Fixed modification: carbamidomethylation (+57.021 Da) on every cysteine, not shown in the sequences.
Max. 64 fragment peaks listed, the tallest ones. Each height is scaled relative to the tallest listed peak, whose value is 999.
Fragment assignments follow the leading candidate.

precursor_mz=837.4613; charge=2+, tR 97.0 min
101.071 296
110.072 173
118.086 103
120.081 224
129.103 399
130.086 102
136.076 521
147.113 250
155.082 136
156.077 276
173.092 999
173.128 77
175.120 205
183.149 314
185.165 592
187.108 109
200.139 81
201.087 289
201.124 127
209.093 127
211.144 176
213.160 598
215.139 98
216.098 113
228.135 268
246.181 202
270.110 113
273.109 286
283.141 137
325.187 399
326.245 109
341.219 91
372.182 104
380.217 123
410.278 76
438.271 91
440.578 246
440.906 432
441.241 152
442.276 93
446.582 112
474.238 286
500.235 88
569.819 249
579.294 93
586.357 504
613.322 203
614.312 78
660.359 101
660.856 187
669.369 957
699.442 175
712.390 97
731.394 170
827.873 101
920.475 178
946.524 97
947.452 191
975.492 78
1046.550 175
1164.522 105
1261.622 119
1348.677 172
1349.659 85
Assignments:
b2 213.16
a2 185.17
y5 586.36
y1-18 129.10
Q immonium 101.07
y1 147.11
y2 246.18
y9 1046.55
y6 699.44
y12 1348.68
y13^2 731.39
b3 326.25
y1-17 130.09
b7-17 712.39
y10-17^2 579.29
b9 975.49
Sequence: VILSSQTMDIPKDVK (prob. 99%)
PTMs: none | Formula: C73H128N18O24S | Theoretical neutral mass: 1672.9070 Da | Precursor mass error: +0.7 ppm | Intensity explained: 29% | Bonds covered: 7 of 14 | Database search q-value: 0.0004

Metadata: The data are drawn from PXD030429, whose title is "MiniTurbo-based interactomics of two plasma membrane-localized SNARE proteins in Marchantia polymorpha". Taxon: Marchantia polymorpha. The digesting enzyme was trypsin. Spectra from Q Exactive, fragmentation method HCD.